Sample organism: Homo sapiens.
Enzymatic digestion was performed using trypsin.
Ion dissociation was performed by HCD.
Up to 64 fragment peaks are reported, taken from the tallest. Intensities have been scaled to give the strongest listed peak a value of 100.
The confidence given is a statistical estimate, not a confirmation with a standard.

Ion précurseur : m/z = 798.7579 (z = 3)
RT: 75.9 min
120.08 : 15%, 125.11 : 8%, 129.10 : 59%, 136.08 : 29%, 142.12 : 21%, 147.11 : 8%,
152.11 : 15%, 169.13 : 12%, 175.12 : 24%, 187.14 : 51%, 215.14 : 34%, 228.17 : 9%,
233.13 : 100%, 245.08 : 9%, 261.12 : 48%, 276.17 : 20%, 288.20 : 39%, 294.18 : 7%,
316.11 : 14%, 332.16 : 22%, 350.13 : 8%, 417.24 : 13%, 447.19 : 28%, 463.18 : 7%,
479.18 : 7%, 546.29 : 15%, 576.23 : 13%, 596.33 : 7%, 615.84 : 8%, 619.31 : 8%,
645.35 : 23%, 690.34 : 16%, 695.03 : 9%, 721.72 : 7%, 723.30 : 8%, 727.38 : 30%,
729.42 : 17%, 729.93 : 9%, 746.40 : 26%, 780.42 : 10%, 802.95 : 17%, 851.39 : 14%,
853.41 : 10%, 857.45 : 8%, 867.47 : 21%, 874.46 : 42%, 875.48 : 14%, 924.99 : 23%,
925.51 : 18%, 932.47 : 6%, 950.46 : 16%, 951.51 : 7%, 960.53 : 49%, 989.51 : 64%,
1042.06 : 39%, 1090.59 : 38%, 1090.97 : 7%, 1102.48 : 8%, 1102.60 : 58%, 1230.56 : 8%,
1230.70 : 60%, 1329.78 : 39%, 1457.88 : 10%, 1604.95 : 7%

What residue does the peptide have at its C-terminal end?
Arginine, i.e. R.

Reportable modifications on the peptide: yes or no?
No, nothing to report.

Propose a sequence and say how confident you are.
LTPYADEFKVKIDQTVEELR (99%)

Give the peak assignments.
F immonium at 120.08; Y immonium at 136.08; y1 at 175.12; a2 at 187.14; b2 at 215.14; y2 at 288.20; b3-H2O at 294.18; int. ADE at 316.11; int. PYA at 332.16; int. YAD at 350.13; y3 at 417.24; int. PYAD at 447.19; int. ADEF at 463.18; int. YADE at 479.18; b5 at 546.29; int. PYADE at 576.23; y10²⁺ at 615.84; y5 at 645.35; y17³⁺ at 695.03; int. PYADEF at 723.30; y18³⁺ at 727.38; y12²⁺ at 729.42; y6 at 746.40; y13²⁺ at 802.95; y14²⁺ at 867.47; y7 at 874.46; b16²⁺ at 924.99